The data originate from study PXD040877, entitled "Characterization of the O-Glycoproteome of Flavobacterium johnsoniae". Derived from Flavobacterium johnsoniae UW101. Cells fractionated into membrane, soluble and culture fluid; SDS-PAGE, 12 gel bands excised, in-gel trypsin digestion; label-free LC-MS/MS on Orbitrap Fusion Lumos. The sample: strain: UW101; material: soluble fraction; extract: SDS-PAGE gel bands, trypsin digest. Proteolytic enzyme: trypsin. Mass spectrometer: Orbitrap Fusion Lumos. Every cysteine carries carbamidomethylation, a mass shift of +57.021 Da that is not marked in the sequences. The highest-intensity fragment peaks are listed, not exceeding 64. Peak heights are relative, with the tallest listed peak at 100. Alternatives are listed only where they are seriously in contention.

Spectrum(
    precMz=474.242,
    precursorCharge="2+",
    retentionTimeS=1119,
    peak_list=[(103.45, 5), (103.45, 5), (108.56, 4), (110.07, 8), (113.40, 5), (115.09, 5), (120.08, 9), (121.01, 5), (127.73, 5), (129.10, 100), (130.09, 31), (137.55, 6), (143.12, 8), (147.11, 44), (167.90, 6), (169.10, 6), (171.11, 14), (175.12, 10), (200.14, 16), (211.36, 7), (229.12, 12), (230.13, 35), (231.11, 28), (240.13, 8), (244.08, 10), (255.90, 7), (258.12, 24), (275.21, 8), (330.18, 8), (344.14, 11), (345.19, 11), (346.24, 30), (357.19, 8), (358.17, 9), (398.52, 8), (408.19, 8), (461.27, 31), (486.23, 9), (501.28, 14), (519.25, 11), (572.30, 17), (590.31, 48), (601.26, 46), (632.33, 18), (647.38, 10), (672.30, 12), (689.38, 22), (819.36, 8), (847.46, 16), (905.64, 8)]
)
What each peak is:
120.08	imm. F
129.10	y1-H2O
130.09	y1-NH3
147.11	y1
231.11	a2
275.21	y2
330.18	a3
344.14	int VED
345.19	y6++
346.24	y3
358.17	b3
461.27	y4
572.30	y5-H2O
590.31	y5
689.38	y6
Best match: (-17.03)-QFVEDAKK
Match probability: 0.99
Next best: none close
Elemental formula: C43H66N10O14; Calculated monoisotopic mass: 946.4760 Da; Bonds covered: 6 of 7; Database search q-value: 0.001; From protein: Probable transaldolase (tal, A5FID4); Taxon: Flavobacterium johnsoniae; Precursor neutral mass: 946.469 Da